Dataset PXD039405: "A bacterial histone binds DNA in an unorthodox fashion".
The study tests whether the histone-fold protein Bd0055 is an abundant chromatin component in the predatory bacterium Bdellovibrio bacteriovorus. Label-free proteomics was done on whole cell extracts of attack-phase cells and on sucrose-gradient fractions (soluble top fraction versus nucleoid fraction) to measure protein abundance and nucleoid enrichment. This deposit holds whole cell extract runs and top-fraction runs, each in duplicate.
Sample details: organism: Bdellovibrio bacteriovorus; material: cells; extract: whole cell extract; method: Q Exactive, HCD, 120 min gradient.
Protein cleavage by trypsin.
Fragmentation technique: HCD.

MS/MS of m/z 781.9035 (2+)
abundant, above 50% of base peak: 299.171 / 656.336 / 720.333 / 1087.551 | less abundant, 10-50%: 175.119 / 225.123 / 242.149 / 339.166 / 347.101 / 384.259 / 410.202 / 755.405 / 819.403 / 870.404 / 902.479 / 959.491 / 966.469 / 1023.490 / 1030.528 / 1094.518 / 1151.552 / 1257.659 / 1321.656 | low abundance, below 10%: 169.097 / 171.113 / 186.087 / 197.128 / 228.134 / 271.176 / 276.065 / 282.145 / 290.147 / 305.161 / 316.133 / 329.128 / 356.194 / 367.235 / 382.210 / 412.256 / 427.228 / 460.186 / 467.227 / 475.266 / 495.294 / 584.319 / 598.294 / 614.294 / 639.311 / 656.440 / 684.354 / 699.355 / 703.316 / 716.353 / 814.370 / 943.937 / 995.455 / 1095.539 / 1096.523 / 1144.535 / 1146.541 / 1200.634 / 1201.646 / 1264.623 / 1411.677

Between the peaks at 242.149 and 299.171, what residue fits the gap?
Gap of 57.022 observed, consistent with residue mass 57.021 for glycine (G).

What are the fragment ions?
y1 +R 175.119; y2 +D 290.147; y6 720.333; y7 +V 819.403; y7²⁺ 410.202; y8 +F 966.469; y9 +G 1023.490; y10 +A 1094.518; y11 +G 1151.552; y12 +L 1264.623; y13 +G 1321.656; b2 +IQ 242.149; b3 +G 299.171; b4 +L 412.256; y6-CH4SO 656.336; y7-CH4SO 755.405; y9-CH4SO 959.491; y10-CH4SO 1030.528; y11-CH4SO 1087.551; y12-CH4SO 1200.634; y13-CH4SO 1257.659; y14-H2O²⁺ 716.353; b2-NH3 225.123; b3-NH3 282.145; a3 271.176; a4 384.259; int(GL) 171.113; int(QG) 186.087; int(VP) 197.128; int(GLG) 228.134; int(QGLG) 356.194

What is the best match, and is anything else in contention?
IQGLGAGFVPSVM[Oxidation]DR (high)

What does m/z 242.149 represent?
m/z 242.149: b2, the first 2 residues (IQ), charge 1+.